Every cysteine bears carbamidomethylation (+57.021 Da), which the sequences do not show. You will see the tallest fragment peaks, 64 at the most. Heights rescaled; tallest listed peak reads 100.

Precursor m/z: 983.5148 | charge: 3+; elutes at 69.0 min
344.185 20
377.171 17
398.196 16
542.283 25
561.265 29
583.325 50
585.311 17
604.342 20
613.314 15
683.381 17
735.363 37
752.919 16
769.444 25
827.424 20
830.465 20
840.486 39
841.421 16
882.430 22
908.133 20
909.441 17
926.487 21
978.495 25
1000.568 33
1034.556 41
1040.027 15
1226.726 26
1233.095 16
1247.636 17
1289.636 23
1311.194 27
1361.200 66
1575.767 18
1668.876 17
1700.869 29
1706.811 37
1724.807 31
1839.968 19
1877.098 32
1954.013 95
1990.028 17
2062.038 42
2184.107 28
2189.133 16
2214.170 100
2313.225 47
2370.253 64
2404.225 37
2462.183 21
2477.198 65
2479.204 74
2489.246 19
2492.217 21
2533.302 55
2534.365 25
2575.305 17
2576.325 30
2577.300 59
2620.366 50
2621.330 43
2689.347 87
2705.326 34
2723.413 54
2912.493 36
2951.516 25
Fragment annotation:
1668.876  y15
1954.013  y18
2214.170  y20
2313.225  y21
2370.253  y22
2533.302  y23
2620.366  y24
1361.200  y25²⁺
735.363  b7
882.430  b8
398.196  b4-H2O
561.265  b5-H2O
978.495  b9-NH3
1034.556  b20-NH3²⁺
First choice: NITSYGVFIDLGGVDGLIHITDLSWSR (90%)
Mods: none | Chemical formula: C134H206N34O41 | Calculated mass: 2947.5080 Da | Mass error: +4.9 ppm | Explained intensity: 31% | From protein: Small ribosomal subunit protein bS1 (D1631_12990, A0A3M7L991) | Residues: 232-258 | Protein's organism: Chryseobacterium nematophagum

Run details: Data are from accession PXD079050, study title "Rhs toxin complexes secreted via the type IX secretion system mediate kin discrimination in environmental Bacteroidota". The biological source of the sample is Chryseobacterium nematophagum. The sample: material: culture supernatant (secreted proteins); time: overnight culture; extract: TCA precipitation. Digestion enzyme: trypsin. Spectra were acquired on timsTOF HT.